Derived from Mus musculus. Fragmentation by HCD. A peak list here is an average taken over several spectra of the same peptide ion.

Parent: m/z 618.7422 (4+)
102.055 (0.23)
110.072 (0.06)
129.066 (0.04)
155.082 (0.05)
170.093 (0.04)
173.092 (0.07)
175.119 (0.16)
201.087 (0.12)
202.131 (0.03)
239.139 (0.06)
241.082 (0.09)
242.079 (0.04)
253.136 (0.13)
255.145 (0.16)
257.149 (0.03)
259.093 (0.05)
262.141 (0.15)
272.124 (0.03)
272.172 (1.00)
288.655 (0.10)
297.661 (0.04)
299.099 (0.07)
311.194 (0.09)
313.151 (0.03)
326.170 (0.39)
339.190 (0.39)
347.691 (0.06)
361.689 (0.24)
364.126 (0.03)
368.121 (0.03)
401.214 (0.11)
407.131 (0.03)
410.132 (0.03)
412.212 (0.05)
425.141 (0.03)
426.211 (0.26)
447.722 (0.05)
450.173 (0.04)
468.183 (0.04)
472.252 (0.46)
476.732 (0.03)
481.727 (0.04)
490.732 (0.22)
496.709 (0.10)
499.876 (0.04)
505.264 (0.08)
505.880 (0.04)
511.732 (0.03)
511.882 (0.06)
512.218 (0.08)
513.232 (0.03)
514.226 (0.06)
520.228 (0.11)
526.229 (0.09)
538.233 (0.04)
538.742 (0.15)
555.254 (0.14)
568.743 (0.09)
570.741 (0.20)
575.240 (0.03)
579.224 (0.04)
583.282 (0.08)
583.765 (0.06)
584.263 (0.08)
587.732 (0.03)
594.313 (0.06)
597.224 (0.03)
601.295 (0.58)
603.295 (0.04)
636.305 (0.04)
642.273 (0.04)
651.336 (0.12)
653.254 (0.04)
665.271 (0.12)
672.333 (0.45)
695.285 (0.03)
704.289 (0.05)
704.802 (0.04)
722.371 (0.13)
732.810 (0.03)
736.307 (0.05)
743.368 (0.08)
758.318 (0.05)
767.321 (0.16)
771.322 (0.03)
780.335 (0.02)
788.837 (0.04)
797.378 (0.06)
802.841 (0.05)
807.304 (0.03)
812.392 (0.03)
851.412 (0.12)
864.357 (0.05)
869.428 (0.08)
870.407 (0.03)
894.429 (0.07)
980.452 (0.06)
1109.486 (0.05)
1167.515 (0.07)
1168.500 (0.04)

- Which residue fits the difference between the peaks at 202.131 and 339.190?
  Spacing 137.059 -> histidine (H), residue mass 137.059.

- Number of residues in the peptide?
  The peptide is 23 residues long.

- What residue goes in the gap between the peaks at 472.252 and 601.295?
  Between the peaks lies a gap of 129.043, matching glutamate (E), for which the residue mass is 129.043.

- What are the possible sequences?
    [iTRAQ4plex]-GHPSAGAEEEGGS[Phospho]DGS[Phospho]AAEAEPR | 0.99

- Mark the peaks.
  175.119: y1, 272.172: y2, 401.214: y3, 472.252: y4, 601.295: y5, 672.333: y6, 743.368: y7, 202.131: b1, 339.190: b2, 262.141: b4++, 594.313: b5, 297.661: b5++, 651.336: b6, 326.170: b6++, 722.371: b7, 361.689: b7++, 851.412: b8, 426.211: b8++, 980.452: b9, 490.732: b9++, 555.254: b10++, 583.765: b11++, 255.145: y2-NH3, 583.282: y5-H2O, 584.263: y5-NH3, 812.392: y8-H3PO4, 505.264: b4-H2O, 253.136: b4-H2O++, 288.655: b5-H2O++, 481.727: b9-H2O++, 732.810: b15-H3PO4++, 311.194: a2, 129.066: int(AG), 173.092: int(AE-CO), 201.087: int(AE), 241.082: int(EE-H2O), 259.093: int(EE), 272.124: int(AAE), 313.151: int(PSAG), 513.232: int(PSAGAE), 102.055: imm. E, 110.072: imm. H